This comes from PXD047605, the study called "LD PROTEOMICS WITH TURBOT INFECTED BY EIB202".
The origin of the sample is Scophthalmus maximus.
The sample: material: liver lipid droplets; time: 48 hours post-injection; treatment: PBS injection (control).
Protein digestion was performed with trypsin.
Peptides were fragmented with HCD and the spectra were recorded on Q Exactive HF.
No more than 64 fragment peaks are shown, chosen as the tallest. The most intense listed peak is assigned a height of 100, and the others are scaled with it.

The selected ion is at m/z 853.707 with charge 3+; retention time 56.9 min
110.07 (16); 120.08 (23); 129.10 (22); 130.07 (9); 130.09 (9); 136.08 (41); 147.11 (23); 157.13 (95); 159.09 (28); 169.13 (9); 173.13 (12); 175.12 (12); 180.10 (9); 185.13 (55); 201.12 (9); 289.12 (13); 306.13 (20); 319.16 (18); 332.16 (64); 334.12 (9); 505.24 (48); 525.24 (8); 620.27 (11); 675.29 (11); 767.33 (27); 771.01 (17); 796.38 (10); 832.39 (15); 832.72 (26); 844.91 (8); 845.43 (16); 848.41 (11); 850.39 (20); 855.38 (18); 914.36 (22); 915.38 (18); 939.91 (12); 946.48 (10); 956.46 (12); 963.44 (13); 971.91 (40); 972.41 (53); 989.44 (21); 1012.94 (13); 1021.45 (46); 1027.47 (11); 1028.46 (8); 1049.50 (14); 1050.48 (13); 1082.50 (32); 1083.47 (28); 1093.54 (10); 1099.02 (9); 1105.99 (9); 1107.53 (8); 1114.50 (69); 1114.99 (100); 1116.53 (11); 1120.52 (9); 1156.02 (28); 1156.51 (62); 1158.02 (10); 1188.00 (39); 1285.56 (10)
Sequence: AIM[+15.9949]WVNEREEEELM[+15.9949]FDWGDK
Match probability: 99%
Mods: oxidation on M3 and oxidation on M14
Share of listed intensity explained: 57%
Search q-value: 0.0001
Precursor neutral mass: 2558.099 Da
Marked peaks: 120.08 (F immonium); 129.10 (y1-H2O+); 130.09 (y1-NH3+); 147.11 (y1+); 157.13 (a2+); 159.09 (W immonium); 185.13 (b2+); 306.13 (M[+15.9949]W-CO internal); 319.16 (y3+); 332.16 (b3+); 334.12 (M[+15.9949]W internal); 505.24 (y4+); 620.27 (y5+); 767.33 (y6+); 914.36 (y7+); 939.91 (y15-CH4SO++); 971.91 (y15++); 972.41 (y15++ isotope); 1012.94 (y16-NH3++); 1021.45 (y16++); 1027.47 (y8+); 1105.99 (y17-NH3++); 1114.50 (y17++); 1156.51 (y9+); 1188.00 (y18++); 1285.56 (y10+)